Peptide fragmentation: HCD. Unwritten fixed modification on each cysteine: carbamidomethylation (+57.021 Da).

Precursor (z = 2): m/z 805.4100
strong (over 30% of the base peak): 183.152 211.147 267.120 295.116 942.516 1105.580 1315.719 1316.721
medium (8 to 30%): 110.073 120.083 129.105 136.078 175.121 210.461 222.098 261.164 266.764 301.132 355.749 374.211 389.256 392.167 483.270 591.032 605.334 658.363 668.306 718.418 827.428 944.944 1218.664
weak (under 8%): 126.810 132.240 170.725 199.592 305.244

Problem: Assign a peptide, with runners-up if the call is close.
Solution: MYPLYHSLTDLTR (99%)

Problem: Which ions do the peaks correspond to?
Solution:
942.516 → y8
267.120 → a2
1105.580 → y9
1316.721 → y11 13C
1315.719 → y11
211.147 → int. PL
183.152 → int. PL-CO
295.116 → b2
658.363 → y11++
175.121 → y1
110.073 → immonium H
389.256 → y3
136.078 → immonium Y
718.418 → y6
1218.664 → y10
605.334 → y5
374.211 → int. YPL
392.167 → b3
301.132 → int. YH

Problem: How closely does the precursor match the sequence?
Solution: The theoretical m/z is 805.4058, which gives an error of +5.2 ppm.